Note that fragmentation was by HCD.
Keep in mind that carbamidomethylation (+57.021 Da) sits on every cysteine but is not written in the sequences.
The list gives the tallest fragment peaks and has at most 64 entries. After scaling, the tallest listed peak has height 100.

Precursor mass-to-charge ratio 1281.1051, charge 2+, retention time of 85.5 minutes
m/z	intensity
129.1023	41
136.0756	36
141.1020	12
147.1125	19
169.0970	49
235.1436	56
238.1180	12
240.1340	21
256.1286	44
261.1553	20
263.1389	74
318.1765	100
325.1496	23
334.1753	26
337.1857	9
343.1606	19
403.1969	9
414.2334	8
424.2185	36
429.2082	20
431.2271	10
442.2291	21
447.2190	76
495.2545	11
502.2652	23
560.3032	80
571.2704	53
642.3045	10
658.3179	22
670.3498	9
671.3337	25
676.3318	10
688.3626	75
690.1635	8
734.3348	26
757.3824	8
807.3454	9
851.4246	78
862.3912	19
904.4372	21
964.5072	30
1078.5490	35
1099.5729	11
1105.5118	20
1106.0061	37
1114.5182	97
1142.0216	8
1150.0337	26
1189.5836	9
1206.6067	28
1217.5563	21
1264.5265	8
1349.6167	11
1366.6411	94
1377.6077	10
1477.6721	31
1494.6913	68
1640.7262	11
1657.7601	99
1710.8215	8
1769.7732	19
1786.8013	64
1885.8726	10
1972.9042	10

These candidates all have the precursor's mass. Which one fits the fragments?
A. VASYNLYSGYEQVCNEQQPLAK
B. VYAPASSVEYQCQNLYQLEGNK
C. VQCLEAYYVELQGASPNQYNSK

B

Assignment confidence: 99%
Marked peaks: 129.1023 -> y1-18, 136.0756 -> immonium Y, 141.1020 -> internal-AP-28, 147.1125 -> y1, 169.0970 -> internal-AP, 235.1436 -> a2, 238.1180 -> internal-PAS-18, 240.1340 -> internal-APA, 256.1286 -> internal-PAS, 261.1553 -> y2, 263.1389 -> b2, 318.1765 -> y3, 334.1753 -> b3, 343.1606 -> internal-PASS, 403.1969 -> internal-YAPA, 429.2082 -> y4-18, 431.2271 -> b4, 442.2291 -> internal-PASSV, 447.2190 -> y4, 502.2652 -> b5, 560.3032 -> y5, 571.2704 -> internal-PASSVE, 658.3179 -> b7-18, 670.3498 -> y6-18, 671.3337 -> y6-17, 676.3318 -> b7, 688.3626 -> y6, 757.3824 -> b8-18, 851.4246 -> y7, 904.4372 -> b9, 964.5072 -> y8, 1078.5490 -> y9, 1105.5118 -> y19-18(2+), 1106.0061 -> y19-17(2+), 1114.5182 -> y19(2+), 1150.0337 -> y20(2+), 1189.5836 -> y10-17, 1206.6067 -> y10, 1349.6167 -> y11-17, 1366.6411 -> y11, 1477.6721 -> y12-17, 1494.6913 -> y12, 1640.7262 -> y13-17, 1657.7601 -> y13, 1769.7732 -> y14-17, 1786.8013 -> y14, 1885.8726 -> y15, 1972.9042 -> y16